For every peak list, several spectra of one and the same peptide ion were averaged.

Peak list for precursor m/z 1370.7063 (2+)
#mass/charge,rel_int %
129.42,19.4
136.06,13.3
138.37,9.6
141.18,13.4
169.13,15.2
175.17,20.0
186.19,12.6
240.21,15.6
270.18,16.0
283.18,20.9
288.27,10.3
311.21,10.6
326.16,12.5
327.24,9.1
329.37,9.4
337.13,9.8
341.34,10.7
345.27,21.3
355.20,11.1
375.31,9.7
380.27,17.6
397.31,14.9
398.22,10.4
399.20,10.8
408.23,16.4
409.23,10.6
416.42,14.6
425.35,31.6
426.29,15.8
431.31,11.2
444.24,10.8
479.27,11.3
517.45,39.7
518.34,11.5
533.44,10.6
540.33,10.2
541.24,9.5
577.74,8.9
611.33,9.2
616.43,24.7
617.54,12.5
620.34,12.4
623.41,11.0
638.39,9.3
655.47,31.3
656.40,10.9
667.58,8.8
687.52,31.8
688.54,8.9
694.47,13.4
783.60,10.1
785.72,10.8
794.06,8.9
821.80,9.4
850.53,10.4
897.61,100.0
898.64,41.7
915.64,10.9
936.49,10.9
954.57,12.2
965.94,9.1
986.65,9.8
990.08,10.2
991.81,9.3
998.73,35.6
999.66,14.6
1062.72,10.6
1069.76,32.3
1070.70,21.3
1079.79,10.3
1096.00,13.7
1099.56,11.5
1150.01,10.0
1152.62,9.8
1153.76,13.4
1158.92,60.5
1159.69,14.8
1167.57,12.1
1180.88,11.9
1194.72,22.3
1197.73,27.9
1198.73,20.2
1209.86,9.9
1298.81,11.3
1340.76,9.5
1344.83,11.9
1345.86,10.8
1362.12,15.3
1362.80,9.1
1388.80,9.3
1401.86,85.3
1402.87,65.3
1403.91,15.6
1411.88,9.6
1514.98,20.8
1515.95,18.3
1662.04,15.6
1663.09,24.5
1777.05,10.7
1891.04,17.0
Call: APANAPGDGVNDFIGFQATPIAVTAGLR (firm)
Elemental formula: C122H190N34O38
Calculated mass: 2739.3980 Da
Share of listed intensity explained: 58%
Annotation: 897.61 [y9] | 1401.86 [y14] | 1402.87 [y14 isotope] | 1158.92 [y23^2] | 898.64 [y9 isotope] | 517.45 [y5] | 998.73 [y10] | 1069.76 [y11] | 687.52 [y7] | 425.35 [b5] | 1197.73 [y12] | 616.43 [y6] | 345.27 [y3] | 1070.70 [y11 isotope] | 1514.98 [y15] | 1198.73 [y12 isotope] | 175.17 [y1] | 1515.95 [y15 isotope] | 1891.04 [y18] | 408.23 [b5-NH3] | 270.18 [y2-H2O] | 1662.04 [y16] | 240.21 [b3] | 169.13 [b2] | 397.31 [a5] | 416.42 [y4] | 999.66 [y10 isotope] | 141.18 [a2] | 694.47 [b8] | 326.16 [a4] | 617.54 [y6 isotope] | 1344.83 [y13] | 518.34 [y5 isotope] | 936.49 [a11] | 1345.86 [y13 isotope] | 1777.05 [y17] | 850.53 [b10] | 288.27 [y2] | 783.60 [y8-NH3] | 337.13 [b4-NH3] | 688.54 [y7 isotope]

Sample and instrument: Organism(s): Zea mays. Precursors were fragmented using HCD. Expect fragment mass errors of up to 0.5 m/z.